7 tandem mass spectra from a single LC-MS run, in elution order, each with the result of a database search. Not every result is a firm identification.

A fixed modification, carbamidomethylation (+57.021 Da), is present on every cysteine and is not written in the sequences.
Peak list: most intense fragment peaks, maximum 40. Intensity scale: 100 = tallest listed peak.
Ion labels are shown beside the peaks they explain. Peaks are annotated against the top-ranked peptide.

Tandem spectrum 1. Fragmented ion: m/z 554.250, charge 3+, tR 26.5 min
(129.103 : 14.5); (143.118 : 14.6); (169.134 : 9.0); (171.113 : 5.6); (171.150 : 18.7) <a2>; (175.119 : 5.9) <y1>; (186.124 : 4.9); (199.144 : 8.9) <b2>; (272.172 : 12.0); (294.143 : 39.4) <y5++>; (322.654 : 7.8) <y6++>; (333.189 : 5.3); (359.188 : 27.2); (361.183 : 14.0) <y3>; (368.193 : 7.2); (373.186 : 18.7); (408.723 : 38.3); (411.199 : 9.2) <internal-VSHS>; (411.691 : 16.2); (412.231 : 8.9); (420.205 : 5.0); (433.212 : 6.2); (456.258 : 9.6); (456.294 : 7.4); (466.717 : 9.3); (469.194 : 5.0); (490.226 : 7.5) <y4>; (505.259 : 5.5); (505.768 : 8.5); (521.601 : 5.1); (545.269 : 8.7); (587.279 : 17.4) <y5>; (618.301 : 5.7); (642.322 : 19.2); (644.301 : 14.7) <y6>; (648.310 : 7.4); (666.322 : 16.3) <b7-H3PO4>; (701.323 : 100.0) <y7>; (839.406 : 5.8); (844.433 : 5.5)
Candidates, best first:
- VVSHSSS[Phospho]PVGGPEGER (0.55)
- VVSHSS[Phospho]SPVGGPEGER (0.15)
- VVS[Phospho]HSSSPVGGPEGER (0.15)
- VVSHS[Phospho]SSPVGGPEGER (0.10)
Same sequence; the site is what is uncertain.
Protein match: G protein-regulated inducer of neurite outgrowth 3 (GPRIN3, Q6ZVF9)

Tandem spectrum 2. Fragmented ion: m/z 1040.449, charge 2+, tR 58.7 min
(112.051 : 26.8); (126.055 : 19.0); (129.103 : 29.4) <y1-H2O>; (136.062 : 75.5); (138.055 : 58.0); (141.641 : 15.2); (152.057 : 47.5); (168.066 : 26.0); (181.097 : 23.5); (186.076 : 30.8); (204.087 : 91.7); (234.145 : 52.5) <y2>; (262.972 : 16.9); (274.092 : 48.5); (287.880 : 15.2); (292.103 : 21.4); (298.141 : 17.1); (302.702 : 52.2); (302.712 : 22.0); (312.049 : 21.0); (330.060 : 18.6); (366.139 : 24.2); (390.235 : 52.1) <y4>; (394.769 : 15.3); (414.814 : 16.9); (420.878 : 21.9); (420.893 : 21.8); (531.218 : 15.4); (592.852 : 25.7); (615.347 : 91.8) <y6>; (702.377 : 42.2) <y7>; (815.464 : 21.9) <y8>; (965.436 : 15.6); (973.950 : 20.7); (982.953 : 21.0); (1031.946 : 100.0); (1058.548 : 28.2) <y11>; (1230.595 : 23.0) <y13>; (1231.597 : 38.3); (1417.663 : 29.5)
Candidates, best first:
- QPSS[Phospho]PSGEGDGGELSPQGVSK (0.55)
- QPSSPS[Phospho]GEGDGGELSPQGVSK (0.15)
- QPS[Phospho]SPSGEGDGGELSPQGVSK (0.15)
Same sequence; the site is what is uncertain.
Protein match: Raftlin (RFTN1, Q14699)

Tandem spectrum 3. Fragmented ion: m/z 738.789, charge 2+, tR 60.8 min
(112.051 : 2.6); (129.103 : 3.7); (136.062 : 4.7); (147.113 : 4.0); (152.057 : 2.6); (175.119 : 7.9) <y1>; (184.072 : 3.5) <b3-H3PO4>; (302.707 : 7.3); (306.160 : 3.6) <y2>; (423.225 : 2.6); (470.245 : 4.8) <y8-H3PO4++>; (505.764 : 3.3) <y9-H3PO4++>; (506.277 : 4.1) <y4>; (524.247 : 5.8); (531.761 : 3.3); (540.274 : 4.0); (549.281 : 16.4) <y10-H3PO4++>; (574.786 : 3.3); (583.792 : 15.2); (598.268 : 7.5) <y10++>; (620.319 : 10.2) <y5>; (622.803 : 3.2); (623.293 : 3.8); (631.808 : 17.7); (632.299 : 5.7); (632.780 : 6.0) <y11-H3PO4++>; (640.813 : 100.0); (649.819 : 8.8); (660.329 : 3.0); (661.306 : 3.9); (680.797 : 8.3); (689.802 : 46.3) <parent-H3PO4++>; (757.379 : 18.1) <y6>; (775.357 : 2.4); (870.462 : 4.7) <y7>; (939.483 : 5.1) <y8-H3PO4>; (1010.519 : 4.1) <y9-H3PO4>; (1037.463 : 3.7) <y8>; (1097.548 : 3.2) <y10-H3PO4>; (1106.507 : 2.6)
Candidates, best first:
- GGS[Phospho]SAS[Phospho]LHNSLMR (0.99)
Formula: C52H91N19O25P2S; Bond coverage: 8 of 12; Protein match: Sodium/potassium/calcium exchanger 2 (SLC24A2, Q9UI40); Order not fixed by the main ion series: G1-S3, S4-A5, S10-L11

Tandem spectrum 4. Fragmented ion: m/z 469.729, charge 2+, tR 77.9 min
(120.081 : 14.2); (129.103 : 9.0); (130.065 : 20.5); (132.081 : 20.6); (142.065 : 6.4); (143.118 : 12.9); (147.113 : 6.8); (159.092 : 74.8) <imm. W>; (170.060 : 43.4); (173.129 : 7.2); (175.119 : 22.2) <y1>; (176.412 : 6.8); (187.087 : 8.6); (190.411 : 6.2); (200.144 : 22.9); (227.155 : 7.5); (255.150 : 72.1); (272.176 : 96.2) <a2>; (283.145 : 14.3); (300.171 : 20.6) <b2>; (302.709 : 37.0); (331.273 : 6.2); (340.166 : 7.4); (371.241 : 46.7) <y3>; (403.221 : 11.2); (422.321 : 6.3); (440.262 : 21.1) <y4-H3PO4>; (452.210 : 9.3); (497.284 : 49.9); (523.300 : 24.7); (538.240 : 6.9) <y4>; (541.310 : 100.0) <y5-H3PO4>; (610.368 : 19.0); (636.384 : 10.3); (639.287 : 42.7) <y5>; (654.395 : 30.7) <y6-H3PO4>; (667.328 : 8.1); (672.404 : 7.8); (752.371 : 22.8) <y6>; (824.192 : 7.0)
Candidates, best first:
- WLTS[Phospho]PVR (0.99)
Formula: C40H64N11O13P; Bond coverage: 5 of 6; Order not fixed by the main ion series: P5-V6

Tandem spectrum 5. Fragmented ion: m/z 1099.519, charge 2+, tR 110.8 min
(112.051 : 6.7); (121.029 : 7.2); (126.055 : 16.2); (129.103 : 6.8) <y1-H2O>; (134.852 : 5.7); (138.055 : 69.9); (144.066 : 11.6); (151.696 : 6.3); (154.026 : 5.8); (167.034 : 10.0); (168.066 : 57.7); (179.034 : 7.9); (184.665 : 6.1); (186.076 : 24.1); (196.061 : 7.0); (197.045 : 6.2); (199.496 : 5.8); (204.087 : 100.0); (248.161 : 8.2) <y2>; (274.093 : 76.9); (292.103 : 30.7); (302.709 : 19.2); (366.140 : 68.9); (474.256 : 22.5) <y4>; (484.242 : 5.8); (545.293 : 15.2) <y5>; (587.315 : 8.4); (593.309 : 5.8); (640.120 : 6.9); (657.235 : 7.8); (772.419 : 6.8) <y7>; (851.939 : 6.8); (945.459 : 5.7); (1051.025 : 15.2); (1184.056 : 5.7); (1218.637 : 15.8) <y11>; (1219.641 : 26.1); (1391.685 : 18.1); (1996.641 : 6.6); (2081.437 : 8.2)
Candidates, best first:
- SLES[Phospho]PTLGDPSYVQVAPETK (0.45)
- S[Phospho]LESPTLGDPSYVQVAPETK (0.35)
- SLESPT[Phospho]LGDPSYVQVAPETK (0.05)
Same sequence; the site is what is uncertain.
Protein match: FERM and PDZ domain-containing protein 3 (FRMPD3, Q5JV73)

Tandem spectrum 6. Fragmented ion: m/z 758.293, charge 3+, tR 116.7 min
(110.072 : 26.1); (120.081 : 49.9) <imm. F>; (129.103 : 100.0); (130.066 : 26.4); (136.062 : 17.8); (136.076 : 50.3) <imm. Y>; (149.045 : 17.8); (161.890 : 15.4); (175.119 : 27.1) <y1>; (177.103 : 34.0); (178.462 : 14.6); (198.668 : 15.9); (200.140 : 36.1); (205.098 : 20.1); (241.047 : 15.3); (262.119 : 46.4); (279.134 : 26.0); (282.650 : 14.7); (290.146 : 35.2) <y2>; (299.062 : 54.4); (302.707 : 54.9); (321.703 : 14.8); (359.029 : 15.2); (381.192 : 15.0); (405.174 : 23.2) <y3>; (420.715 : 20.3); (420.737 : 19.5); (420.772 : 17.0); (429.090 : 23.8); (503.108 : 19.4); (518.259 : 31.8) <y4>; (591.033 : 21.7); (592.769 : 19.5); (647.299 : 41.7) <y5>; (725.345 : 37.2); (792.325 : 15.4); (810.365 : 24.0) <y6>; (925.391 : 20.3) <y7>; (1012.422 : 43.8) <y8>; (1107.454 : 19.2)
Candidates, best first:
- NTFTAWS[Phospho]DEESDYEIDDR (0.30)
- NTFT[Phospho]AWSDEESDYEIDDR (0.30)
- NT[Phospho]FTAWSDEESDYEIDDR (0.25)
Same sequence; the site is what is uncertain.
Protein match: La-related protein 1 (LARP1, Q6PKG0)

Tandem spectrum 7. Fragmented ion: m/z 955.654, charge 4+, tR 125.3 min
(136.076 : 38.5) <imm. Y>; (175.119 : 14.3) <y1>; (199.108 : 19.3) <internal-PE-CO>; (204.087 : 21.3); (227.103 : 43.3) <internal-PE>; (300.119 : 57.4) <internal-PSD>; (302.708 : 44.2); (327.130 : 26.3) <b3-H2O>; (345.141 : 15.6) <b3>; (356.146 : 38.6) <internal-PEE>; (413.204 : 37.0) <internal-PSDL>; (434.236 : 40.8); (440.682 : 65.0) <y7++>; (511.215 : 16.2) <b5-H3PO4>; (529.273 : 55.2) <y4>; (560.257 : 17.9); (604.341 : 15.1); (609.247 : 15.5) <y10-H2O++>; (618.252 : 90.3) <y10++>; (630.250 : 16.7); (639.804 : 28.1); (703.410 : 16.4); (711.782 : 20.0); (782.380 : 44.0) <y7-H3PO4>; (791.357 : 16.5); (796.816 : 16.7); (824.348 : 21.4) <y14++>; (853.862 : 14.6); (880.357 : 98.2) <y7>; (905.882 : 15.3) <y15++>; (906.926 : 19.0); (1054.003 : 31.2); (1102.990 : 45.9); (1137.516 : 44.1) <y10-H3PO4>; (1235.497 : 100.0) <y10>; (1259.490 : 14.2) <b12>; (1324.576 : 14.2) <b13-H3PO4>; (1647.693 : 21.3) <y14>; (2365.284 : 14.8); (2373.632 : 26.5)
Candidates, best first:
- ESQPS[Phospho]PPAQEAGYSTLAQSYPSDLPEEPSS[Phospho]PQER (0.70)
- ESQPS[Phospho]PPAQEAGYSTLAQSYPSDLPEEPS[Phospho]SPQER (0.10)
- something else (0.20)
Same sequence; the site is what is uncertain.

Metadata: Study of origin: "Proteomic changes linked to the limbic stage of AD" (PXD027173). The sample was taken from Homo sapiens. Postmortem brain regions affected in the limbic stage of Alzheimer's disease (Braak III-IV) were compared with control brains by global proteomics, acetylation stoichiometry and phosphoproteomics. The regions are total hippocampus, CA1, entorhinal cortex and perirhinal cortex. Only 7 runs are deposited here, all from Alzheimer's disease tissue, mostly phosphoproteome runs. Conditions of this sample: material: brain tissue, hippocampal formation; clinical group: Alzheimer's disease (Braak stage III-IV); extract: Fe(III)-IMAC phosphopeptide enrichment. The proteins had been digested by trypsin. Which instrument and fragmentation? Q Exactive HF and HCD.